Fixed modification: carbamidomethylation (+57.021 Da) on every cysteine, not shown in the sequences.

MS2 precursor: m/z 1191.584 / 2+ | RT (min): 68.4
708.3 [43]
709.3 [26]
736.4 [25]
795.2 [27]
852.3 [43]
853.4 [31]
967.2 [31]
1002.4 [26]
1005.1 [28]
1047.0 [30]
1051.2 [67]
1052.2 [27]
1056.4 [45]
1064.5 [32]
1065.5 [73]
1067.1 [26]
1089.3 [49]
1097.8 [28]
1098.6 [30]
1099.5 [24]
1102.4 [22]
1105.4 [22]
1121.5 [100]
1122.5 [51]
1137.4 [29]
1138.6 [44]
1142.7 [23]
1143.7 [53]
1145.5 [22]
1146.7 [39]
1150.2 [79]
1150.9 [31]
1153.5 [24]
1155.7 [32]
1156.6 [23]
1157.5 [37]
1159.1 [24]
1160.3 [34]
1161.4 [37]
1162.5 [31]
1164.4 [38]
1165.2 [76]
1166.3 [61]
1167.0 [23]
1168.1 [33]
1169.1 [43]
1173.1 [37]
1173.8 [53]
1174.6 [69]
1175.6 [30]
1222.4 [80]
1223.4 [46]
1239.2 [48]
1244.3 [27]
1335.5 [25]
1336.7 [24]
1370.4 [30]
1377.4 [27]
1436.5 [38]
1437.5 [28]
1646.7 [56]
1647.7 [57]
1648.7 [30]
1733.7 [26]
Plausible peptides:
1. ANGMFQSPLTLTGPN(+0.98)GSPYTVTK, probability 0.95
Intensity explained: 31%
Backbone bonds with an ion: 12 of 22
Precursor neutral mass: 2381.153 Da
Stretches of unproven order: A1-M4, F5-Q6, P8-L9, P18-K23
Annotation:
708.3 [43] "y6"
709.3 [26] "y6 13C"
736.4 [25] "?"
795.2 [27] "y7"
852.3 [43] "y8"
853.4 [31] "?"
967.2 [31] "y9"
1002.4 [26] "?"
1005.1 [28] "y19++"
1047.0 [30] "?"
1051.2 [67] "?"
1052.2 [27] "?"
1056.4 [45] "?"
1064.5 [32] "y10"
1065.5 [73] "?"
1067.1 [26] "?"
1089.3 [49] "?"
1097.8 [28] "?"
1098.6 [30] "?"
1099.5 [24] "?"
1102.4 [22] "?"
1105.4 [22] "?"
1121.5 [100] "y11"
1122.5 [51] "y11 13C"
1137.4 [29] "?"
1138.6 [44] "?"
1142.7 [23] "?"
1143.7 [53] "?"
1145.5 [22] "?"
1146.7 [39] "?"
1150.2 [79] "?"
1150.9 [31] "?"
1153.5 [24] "?"
1155.7 [32] "?"
1156.6 [23] "?"
1157.5 [37] "?"
1159.1 [24] "?"
1160.3 [34] "?"
1161.4 [37] "?"
1162.5 [31] "?"
1164.4 [38] "?"
1165.2 [76] "?"
1166.3 [61] "?"
1167.0 [23] "?"
1168.1 [33] "?"
1169.1 [43] "?"
1173.1 [37] "?"
1173.8 [53] "?"
1174.6 [69] "?"
1175.6 [30] "?"
1222.4 [80] "y12"
1223.4 [46] "y12 13C"
1239.2 [48] "?"
1244.3 [27] "?"
1335.5 [25] "y13"
1336.7 [24] "y13 13C"
1370.4 [30] "?"
1377.4 [27] "?"
1436.5 [38] "y14"
1437.5 [28] "y14 13C"
1646.7 [56] "y16"
1647.7 [57] "y16 13C"
1648.7 [30] "?"
1733.7 [26] "y17"

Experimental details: Digestion protease: trypsin. Fragmentation technique: CID. Fragment m/z values are accurate only to about 0.5.